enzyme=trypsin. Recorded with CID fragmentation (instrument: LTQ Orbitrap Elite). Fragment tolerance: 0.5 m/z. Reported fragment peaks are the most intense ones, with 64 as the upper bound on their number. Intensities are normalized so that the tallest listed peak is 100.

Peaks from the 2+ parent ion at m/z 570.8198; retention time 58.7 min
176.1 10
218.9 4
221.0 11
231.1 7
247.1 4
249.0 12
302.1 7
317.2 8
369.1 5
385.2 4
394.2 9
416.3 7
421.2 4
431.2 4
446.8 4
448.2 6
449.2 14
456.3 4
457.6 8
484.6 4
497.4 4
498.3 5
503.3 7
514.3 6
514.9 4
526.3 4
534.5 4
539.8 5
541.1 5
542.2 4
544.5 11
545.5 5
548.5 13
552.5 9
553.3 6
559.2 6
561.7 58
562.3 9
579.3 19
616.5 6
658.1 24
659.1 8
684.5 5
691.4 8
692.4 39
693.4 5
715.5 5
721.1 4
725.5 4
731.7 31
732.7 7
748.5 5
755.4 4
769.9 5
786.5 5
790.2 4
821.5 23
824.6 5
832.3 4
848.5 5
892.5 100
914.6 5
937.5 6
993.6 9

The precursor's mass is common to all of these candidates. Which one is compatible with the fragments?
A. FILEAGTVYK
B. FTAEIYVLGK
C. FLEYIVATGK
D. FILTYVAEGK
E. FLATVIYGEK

Choice B (FTAEIYVLGK). Looking at matched b and y ions, we get 4 for A, 15 for B, 4 for C, 4 for D and 2 for E.

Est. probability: 99%
Fragment annotation: [(317.2, "y3"), (416.3, "y4"), (579.3, "y5"), (692.4, "y6"), (821.5, "y7"), (892.5, "y8"), (993.6, "y9"), (249.0, "b2"), (449.2, "b4"), (725.5, "b6"), (937.5, "b8"), (231.1, "b2-H2O"), (302.1, "b3-H2O"), (431.2, "b4-H2O"), (221.0, "a2"), (421.2, "a4"), (561.7, "precursor-H2O++"), (693.4, "y6 iso1")]